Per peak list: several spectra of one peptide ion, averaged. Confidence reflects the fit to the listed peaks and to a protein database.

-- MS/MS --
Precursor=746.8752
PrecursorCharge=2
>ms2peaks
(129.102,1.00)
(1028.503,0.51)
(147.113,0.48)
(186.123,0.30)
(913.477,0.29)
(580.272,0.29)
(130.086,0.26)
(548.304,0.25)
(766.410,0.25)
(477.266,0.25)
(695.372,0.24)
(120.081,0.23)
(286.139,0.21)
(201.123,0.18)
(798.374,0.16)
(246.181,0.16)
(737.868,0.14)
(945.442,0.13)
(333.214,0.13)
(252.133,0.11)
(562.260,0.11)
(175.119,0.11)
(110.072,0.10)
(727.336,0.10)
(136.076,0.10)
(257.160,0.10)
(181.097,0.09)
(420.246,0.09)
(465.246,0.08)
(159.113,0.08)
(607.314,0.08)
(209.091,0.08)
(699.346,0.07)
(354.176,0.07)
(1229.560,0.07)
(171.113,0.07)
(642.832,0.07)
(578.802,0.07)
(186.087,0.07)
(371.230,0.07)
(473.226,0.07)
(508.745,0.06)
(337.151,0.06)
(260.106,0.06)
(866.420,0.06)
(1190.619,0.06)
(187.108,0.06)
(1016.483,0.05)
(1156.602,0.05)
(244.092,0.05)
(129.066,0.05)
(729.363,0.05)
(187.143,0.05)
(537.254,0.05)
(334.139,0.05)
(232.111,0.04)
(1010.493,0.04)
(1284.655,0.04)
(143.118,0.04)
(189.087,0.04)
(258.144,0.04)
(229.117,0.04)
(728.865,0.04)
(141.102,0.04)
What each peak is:
147.113  y1
246.181  y2
333.214  y3
420.246  y4
477.266  y5
548.304  y6
695.372  y7
766.410  y8
913.477  y9
1028.503  y10
1156.602  y11
578.802  y11^2
607.314  y12^2
1284.655  y13
642.832  y13^2
209.091  b2
337.151  b4
465.246  b5
580.272  b6
727.336  b7
798.374  b8
945.442  b9
473.226  b9^2
1016.483  b10
508.745  b10^2
537.254  b11^2
129.102  y1-18
130.086  y1-17
1010.493  y10-18
562.260  b6-18
1229.560  b13-18
181.097  a2
252.133  a3
699.346  a7
737.868  precursor-18^2
129.066  internal AG
159.113  internal SV-28
186.123  internal GK
187.108  internal SV
257.160  internal AGK
334.139  internal DFA
120.081  imm. F
Candidate: Q(-17.03)PAGKDFAFAGSSVK (0.99)
Mods: cyclisation to pyroglutamate on Q1 | Calculated mass: 1491.7358 Da | Cleavages seen: 13 of 14 | Protein match: Lysine/arginine/ornithine-binding periplasmic protein (argT, P09551)

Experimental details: The analysed material came from Escherichia coli. These are HCD spectra.